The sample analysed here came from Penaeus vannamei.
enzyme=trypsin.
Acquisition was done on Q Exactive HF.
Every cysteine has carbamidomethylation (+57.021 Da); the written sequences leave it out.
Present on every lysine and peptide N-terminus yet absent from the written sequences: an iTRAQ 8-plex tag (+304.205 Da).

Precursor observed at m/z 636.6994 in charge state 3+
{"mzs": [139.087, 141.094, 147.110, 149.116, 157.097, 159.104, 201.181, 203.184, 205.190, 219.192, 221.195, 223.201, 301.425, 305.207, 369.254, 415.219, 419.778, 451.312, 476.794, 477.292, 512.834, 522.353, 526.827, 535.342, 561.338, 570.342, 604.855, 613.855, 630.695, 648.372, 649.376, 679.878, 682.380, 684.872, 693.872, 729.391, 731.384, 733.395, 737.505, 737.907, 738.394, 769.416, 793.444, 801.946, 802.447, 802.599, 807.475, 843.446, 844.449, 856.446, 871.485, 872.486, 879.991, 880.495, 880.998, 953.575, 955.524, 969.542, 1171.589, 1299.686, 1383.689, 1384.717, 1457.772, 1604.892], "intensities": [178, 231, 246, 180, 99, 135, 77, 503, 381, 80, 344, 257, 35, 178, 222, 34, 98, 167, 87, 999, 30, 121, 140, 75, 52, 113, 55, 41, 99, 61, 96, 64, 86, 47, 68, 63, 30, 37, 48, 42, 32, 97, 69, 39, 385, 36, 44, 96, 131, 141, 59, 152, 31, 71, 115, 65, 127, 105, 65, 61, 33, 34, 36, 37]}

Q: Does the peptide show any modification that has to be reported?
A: None to report.

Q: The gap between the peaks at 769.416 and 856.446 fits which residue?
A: Here the gap is 87.030, a match for serine (S) with its residue mass of 87.032.

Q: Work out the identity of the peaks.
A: 369.254 -> b1 2+ | 419.778 -> b2 2+ | 451.312 -> y1 | 477.292 -> b3 2+ | 522.353 -> y2 | 526.827 -> b4 2+ | 561.338 -> b5-H2O 2+ | 570.342 -> b5 2+ | 604.855 -> b6-H2O 2+ | 613.855 -> b6 2+ | 630.695 -> parent-H2O 3+ | 682.380 -> y3 | 684.872 -> b7-H2O 2+ | 693.872 -> b7 2+ | 729.391 -> b8 2+ | 737.505 -> b1 | 769.416 -> y4 | 856.446 -> y5 | 953.575 -> b3 | 955.524 -> y6 | 1171.589 -> y8 | 1457.772 -> b8

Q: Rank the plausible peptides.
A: KTDVSSCAK
Certainty: secure

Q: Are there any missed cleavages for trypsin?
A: Missed after K1; count 1.

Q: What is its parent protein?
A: Apple domain-containing protein (C7M84_019268, A0A423SF89), residues 817 to 825.

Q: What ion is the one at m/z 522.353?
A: The peak at m/z 522.353 comes from y2, that is, the last 2 residues (AK), charge 1+.